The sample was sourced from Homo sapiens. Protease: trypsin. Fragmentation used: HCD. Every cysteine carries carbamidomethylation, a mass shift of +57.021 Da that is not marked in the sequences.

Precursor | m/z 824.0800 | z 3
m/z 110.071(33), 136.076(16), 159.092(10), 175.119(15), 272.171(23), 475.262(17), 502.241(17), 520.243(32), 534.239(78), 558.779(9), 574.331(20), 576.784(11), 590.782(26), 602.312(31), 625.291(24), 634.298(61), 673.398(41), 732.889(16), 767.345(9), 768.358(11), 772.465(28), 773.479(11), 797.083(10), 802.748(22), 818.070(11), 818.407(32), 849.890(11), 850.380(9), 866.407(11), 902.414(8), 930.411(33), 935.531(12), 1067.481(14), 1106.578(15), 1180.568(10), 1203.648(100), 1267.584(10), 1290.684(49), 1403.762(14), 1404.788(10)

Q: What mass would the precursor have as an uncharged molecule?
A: Take the m/z, subtract 1.00728, multiply what remains by 3, and you get 2469.218 Da.

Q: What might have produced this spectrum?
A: RNFTM(+15.99)TYHLSPGNYVVVAQTR
Conf.: confident

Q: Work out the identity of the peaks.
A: 110.071 immonium H, 136.076 immonium Y, 175.119 y(1), 475.262 y(4), 502.241 b(4)-NH3, 534.239 b(8)^2, 574.331 y(5), 590.782 b(9)^2, 625.291 b(10)-H2O^2, 634.298 b(10)^2, 673.398 y(6), 767.345 b(6), 768.358 b(13)^2, 772.465 y(7), 802.748 parent-CH4SO^3, 818.070 parent-H2O^3, 818.407 parent-NH3^3, 849.890 b(14)^2, 902.414 a(7), 930.411 b(7), 935.531 y(8), 1067.481 b(8), 1180.568 b(9), 1203.648 y(11), 1267.584 b(10), 1290.684 y(12), 1403.762 y(13)

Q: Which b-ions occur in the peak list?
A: b6, b7, b8, b9, b10, b13 and b14.